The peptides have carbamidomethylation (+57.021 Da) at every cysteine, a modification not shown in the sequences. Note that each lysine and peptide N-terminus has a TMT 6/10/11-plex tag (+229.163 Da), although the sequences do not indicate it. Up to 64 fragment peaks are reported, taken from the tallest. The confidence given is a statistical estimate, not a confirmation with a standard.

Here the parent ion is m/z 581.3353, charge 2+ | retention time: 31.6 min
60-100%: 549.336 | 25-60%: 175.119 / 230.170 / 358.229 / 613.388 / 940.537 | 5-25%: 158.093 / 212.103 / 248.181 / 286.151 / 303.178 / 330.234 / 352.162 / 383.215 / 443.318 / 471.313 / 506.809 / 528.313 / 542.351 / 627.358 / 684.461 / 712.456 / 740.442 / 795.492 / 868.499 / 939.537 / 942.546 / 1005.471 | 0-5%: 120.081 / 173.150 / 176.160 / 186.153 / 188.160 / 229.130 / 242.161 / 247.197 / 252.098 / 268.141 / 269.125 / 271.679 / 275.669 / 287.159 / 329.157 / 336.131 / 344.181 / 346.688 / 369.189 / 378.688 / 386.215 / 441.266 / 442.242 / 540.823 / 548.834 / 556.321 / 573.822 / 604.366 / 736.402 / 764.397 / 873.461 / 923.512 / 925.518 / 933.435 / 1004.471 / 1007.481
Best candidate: QIAAVM(ox)QR (0.99)
PTMs: oxidation on M6
Formula: C46[13C]4H89N14[15N]O14S
Theoretical neutral mass: 1160.6539 Da
Mass error: +1.9 ppm
Explained intensity: 63%
Bond coverage: 7 of 7
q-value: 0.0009
Source protein: Aspartate aminotransferase, cytoplasmic (Got1, P05201)
Observed mass: 1160.656 Da
Residues whose order the peaks leave open: none
Fragment assignments:
y1: 175.119
y2: 303.178
b1: 358.229
b2: 471.313
b3: 542.351
b4: 613.388
b5: 712.456
y1-NH3: 158.093
y2-NH3: 286.151
y3-CH4SO: 386.215
y5-CH4SO: 556.321
y6-CH4SO: 627.358
y7-CH4SO: 740.442
b6-CH4SO: 795.492
a1: 330.234
a2: 443.318
a5: 684.461
precursor-CH4SO 2+: 549.336
cleaved tag: 230.170

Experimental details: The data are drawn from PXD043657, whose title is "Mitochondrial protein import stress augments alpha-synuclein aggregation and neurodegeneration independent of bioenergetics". Sample organism: Mus musculus. Sample conditions: material: spinal cord, Triton X-100 insoluble fraction; extract: 0.5% Triton X-100 insoluble fraction. Digestion protease: trypsin. The instrument used was Orbitrap Fusion Lumos.